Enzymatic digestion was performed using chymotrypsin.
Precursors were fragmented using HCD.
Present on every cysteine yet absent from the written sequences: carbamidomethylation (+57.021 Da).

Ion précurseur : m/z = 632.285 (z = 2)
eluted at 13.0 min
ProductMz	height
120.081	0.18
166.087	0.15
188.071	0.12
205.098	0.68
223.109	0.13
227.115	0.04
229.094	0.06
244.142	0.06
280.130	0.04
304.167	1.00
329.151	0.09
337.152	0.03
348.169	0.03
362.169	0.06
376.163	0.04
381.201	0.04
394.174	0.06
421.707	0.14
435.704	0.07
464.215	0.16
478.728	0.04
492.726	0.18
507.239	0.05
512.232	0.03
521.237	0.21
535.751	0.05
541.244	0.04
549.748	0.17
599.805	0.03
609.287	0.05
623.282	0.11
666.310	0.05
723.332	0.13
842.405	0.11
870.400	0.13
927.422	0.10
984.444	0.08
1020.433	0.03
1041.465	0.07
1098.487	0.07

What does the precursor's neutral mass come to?
1262.555 Da [(m/z − 1.00728) × 2].

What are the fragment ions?
120.081 -> Imm-F, 166.087 -> y1, 205.098 -> y2-H2O, 223.109 -> y2, 227.115 -> b2-NH3, 229.094 -> int. GGGG, 244.142 -> b2, 280.130 -> y3, 337.152 -> y4, 362.169 -> b9^2, 381.201 -> b3, 394.174 -> y5, 435.704 -> b10^2, 464.215 -> b11^2, 492.726 -> b12^2, 512.232 -> b13-H2O^2, 521.237 -> b13^2, 541.244 -> y6, 549.748 -> b14^2, 609.287 -> b7, 623.282 -> parent-H2O^2, 666.310 -> b8, 723.332 -> b9, 842.405 -> a10, 870.400 -> b10, 927.422 -> b11, 984.444 -> b12, 1020.433 -> y13, 1041.465 -> b13, 1098.487 -> b14

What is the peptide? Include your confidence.
SRHGGGGGGFGGGGF - 99%

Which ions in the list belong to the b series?
b2, b3, b7, b8, b9, b10, b11, b12, b13 and b14.